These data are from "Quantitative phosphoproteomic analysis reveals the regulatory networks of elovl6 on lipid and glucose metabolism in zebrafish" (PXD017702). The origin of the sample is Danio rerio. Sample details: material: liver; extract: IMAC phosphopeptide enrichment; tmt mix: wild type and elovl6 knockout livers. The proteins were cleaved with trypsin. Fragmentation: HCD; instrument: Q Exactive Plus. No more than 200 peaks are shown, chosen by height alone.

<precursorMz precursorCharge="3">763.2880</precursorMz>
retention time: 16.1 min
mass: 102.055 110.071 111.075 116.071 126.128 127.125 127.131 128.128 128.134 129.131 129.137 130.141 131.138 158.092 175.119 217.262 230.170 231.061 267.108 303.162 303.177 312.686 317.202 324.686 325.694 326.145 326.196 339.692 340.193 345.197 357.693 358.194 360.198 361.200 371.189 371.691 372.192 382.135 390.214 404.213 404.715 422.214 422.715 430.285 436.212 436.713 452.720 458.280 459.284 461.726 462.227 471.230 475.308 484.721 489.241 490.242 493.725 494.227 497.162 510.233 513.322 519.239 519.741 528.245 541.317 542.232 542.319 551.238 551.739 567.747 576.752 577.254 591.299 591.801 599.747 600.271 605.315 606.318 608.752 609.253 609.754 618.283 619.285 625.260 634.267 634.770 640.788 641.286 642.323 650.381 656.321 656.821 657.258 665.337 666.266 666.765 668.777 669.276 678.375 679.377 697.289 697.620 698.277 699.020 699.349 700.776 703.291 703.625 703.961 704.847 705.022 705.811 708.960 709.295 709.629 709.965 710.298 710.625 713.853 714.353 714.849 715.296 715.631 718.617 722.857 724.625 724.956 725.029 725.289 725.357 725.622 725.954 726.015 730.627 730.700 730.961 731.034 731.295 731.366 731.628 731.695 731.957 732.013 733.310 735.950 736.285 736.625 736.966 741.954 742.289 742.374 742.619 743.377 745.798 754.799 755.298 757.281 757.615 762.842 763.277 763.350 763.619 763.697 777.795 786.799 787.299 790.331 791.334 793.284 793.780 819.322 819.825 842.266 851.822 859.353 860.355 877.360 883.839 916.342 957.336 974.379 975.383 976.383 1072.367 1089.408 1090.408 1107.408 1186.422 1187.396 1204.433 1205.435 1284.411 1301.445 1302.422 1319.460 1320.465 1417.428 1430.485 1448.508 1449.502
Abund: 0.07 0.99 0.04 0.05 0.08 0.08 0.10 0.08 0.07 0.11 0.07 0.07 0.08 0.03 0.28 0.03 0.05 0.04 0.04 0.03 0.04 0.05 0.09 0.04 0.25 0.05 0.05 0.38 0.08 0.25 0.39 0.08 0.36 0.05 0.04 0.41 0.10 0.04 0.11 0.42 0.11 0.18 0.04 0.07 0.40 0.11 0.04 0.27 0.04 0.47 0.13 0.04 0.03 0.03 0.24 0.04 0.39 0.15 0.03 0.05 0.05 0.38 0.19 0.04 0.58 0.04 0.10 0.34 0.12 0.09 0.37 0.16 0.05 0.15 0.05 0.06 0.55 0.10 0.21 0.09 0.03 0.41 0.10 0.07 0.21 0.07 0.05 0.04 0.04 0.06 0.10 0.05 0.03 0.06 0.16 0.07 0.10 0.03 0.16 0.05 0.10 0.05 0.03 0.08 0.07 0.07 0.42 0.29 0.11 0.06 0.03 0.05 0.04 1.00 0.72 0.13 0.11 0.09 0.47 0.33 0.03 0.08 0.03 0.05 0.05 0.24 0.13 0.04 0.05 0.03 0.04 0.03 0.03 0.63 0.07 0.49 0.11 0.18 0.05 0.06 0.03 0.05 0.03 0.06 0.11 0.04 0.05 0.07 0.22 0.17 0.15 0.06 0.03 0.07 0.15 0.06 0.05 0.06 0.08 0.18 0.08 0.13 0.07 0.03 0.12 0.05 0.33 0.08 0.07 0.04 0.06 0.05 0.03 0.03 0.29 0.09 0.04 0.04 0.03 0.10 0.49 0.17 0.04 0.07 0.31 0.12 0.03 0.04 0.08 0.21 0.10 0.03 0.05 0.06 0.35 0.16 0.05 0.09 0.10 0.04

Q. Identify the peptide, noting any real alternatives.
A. [TMT6plex]-DLM[Oxidation]HEDDDDS[Phospho]GDEEGQR, probability 99%

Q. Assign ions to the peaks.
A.
  175.119 y1 +R
  303.177 y2 +Q
  360.198 y3 +G
  489.241 y4 +E
  618.283 y5 +E
  733.310 y6 +D
  790.331 y7 +G
  957.336 y8 +S[Phospho]
  1417.428 y12
  842.266 y14++ +HE
  345.197 b1 +[TMT6plex]-D
  458.280 b2 +L
  605.315 b3 +M[Oxidation]
  742.374 b4 +H
  371.691 b4++
  436.212 b5++ +E
  493.725 b6++ +D
  551.238 b7++ +D
  608.752 b8++ +D
  666.266 b9++ +D
  158.092 y1-NH3
  471.230 y4-H2O
  600.271 y5-H2O
  715.296 y6-H2O
  859.353 y8-H3PO4
  974.379 y9-H3PO4
  1089.408 y10-H3PO4
  1204.433 y11-H3PO4
  1319.460 y12-H3PO4
  1448.508 y13-H3PO4
  793.284 y14-H3PO4++
  541.317 b3-CH4SO
  678.375 b4-CH4SO
  484.721 b6-H2O++
  542.232 b7-H2O++
  599.747 b8-H2O++
  657.258 b9-H2O++
  700.776 b10-H3PO4++
  786.799 b12-H3PO4++
  317.202 a1
  430.285 a2
  730.627 precursor-H3PO4+++
  741.954 precursor-CH4SO+++
  757.281 precursor-H2O+++
  231.061 DD internal
  267.108 HE internal
  382.135 HED internal
  497.162 HEDD internal
  102.055 imm(E)
  110.071 imm(H)
  230.170 intact tag
  126.128 reporter
  127.125 reporter
  127.131 reporter
  128.128 reporter
  128.134 reporter
  129.131 reporter
  129.137 reporter
  130.141 reporter
  131.138 reporter
  111.075 imm(H) isotope
  361.200 y3 isotope
  372.192 b4++ isotope
  436.713 b5++ isotope
  459.284 b2 isotope
  490.242 y4 isotope
  494.227 b6++ isotope
  542.319 b3-CH4SO isotope
  551.739 b7++ isotope
  606.318 b3 isotope
  609.253 b8++ isotope
  609.754 b8++ 2nd isotope
  619.285 y5 isotope
  666.765 b9++ isotope
  679.377 b4-CH4SO isotope
  730.961 precursor-H3PO4+++ isotope
  731.295 precursor-H3PO4+++ 2nd isotope
  731.628 precursor-H3PO4+++ 3rd isotope
  742.289 precursor-CH4SO+++ isotope
  742.619 precursor-CH4SO+++ 2nd isotope
  743.377 b4 isotope
  757.615 precursor-H2O+++ isotope
  787.299 b12-H3PO4++ isotope
  791.334 y7 isotope
  793.780 y14-H3PO4++ isotope
  860.355 y8-H3PO4 isotope
  975.383 y9-H3PO4 isotope
  976.383 y9-H3PO4 2nd isotope
  1090.408 y10-H3PO4 isotope
  1205.435 y11-H3PO4 isotope
  1320.465 y12-H3PO4 isotope
  1449.502 y13-H3PO4 isotope

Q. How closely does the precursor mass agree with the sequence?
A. A theoretical m/z of 763.2880 puts the error at -0.1 ppm.